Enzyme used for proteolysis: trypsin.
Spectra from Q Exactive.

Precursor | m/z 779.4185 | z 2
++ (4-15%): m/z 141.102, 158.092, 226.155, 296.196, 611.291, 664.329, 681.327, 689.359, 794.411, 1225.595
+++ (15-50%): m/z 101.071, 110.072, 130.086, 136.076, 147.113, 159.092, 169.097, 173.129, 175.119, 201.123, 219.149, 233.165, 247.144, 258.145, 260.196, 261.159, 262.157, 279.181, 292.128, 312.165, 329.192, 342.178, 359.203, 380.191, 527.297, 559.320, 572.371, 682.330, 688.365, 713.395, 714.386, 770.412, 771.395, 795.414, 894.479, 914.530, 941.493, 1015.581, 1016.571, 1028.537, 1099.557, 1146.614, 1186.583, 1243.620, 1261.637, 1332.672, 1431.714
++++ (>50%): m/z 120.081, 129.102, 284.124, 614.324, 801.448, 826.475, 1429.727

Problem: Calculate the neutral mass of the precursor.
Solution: Result 1556.822 Da; calc: (m/z − 1.00728) × 2.

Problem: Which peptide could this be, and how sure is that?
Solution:
* KPADMTLLETVPSR (99%)

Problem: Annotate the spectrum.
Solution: {"y1": 175.119, "y3": 359.203, "y5": 559.320, "y6": 688.365, "y7": 801.448, "y8": 914.530, "y9": 1015.581, "y10": 1146.614, "y11": 1261.637, "y12": 1332.672, "y13": 1429.727, "b2": 226.155, "y1-NH3": 158.092, "y3-NH3": 342.178, "y11-H2O": 1243.620, "b3-H2O": 279.181, "p-H2O 2+": 770.412, "internal-PAD": 284.124}

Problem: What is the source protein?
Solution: EDC4-like protein pdc1 beta-propeller domain-containing protein (NCU05375, V5IPU5), residues 279 to 292.

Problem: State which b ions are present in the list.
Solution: b2.

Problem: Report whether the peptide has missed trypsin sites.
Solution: No missed sites.